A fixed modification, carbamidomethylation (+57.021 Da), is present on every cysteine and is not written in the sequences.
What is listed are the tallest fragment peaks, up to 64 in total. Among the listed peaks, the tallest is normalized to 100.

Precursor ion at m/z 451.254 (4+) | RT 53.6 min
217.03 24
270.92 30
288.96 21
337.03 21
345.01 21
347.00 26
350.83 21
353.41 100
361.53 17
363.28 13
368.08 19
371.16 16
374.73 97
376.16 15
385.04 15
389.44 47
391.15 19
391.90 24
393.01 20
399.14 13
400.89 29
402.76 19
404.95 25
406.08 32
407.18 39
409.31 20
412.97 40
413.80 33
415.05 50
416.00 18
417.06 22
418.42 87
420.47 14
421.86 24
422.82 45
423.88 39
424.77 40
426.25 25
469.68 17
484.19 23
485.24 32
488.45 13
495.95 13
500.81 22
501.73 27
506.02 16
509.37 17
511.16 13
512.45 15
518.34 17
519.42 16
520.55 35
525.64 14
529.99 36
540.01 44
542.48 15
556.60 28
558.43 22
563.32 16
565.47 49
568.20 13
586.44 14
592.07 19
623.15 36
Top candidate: DKKSVDEAELTKLKPT [0.99]
Modifications: none
Chemical formula: C78H136N20O28
Monoisotopic mass: 1800.9833 Da
Share of listed intensity explained: 13%
Protein: SRP-independent targeting protein 3 homolog (pho88, O42940)
Protein positions: 179-194
Precursor neutral mass: 1800.987 Da
Order not shown by the fragments: D1-K2, K3-V5, A8-E9, L10-T11, K12-K14, P15-T16
What each peak is: 565.47 y_10²⁺; 623.15 y_11²⁺; 520.55 y_14³⁺; 501.73 b_9²⁺; 217.03 y_2; 500.81 y_9²⁺; 558.43 b_10²⁺ or b_5; 586.44 y_5

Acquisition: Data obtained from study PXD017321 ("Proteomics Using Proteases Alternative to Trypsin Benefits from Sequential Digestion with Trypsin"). The sample was sourced from Schizosaccharomyces pombe OY26. Conditions of this sample: strain: oy26; material: whole cell lysate; extract: in-gel digest with AspN. The protease used was Asp-N. Peptides were fragmented with CID and the spectra were recorded on LTQ Orbitrap Elite. The fragment scans are low resolution (about ±0.5 m/z).